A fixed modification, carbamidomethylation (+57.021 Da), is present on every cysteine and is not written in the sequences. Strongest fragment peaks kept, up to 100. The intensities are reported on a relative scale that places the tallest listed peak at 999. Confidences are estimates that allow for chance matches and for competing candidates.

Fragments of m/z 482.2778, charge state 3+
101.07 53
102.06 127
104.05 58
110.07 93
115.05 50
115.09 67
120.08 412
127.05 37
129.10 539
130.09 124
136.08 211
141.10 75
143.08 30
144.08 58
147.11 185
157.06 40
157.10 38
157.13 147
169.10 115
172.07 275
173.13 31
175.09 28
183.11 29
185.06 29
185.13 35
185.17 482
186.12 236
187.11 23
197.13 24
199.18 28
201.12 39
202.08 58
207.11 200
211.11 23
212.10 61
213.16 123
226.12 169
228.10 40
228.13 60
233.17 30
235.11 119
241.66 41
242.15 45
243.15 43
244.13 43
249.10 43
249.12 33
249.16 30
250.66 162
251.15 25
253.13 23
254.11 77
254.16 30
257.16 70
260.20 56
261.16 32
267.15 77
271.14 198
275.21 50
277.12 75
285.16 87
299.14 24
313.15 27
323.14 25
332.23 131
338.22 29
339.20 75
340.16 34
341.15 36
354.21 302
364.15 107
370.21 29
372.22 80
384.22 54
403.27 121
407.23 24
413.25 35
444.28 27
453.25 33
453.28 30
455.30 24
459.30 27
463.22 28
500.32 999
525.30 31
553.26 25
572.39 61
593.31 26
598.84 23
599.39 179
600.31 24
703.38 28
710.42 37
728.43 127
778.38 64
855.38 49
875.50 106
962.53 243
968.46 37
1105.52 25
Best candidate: VLNGVSFEVPAGKK (near certain)
Modified residues: none; Formula: C66H109N17O19; Theoretical neutral mass: 1443.8086 Da; Explained intensity: 57%; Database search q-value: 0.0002; Source protein: Iron-sulfur clusters transporter ABCB7, mitochondrial (Abcb7, Q61102); Organism: Mus musculus; Precursor neutral mass: 1443.812 Da; Residues the ladder does not order: V1-L2, N3-G4
Peak labels: 102.06 = Imm-E; 120.08 = Imm-F; 129.10 = y1-18; 130.09 = y1-17; 147.11 = y1; 185.17 = a2; 213.16 = b2; 226.12 = PAG internal; 242.15 = y5-17^2; 244.13 = GVS internal; 250.66 = y5^2; 257.16 = AGK internal; 271.14 = NGV internal; 275.21 = y2; 285.16 = LNG internal; 332.23 = y3; 354.21 = PAGK internal; 364.15 = SFE internal; 384.22 = b4; 403.27 = y4; 463.22 = VSFE internal; 500.32 = y5; 599.39 = y6; 710.42 = y7-18; 728.43 = y7; 875.50 = y8; 962.53 = y9

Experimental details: The sample material stems from Mus musculus. Sample details: fraction: SAX fraction pH 11. The protease here was trypsin. Tandem mass spectra were obtained by HCD.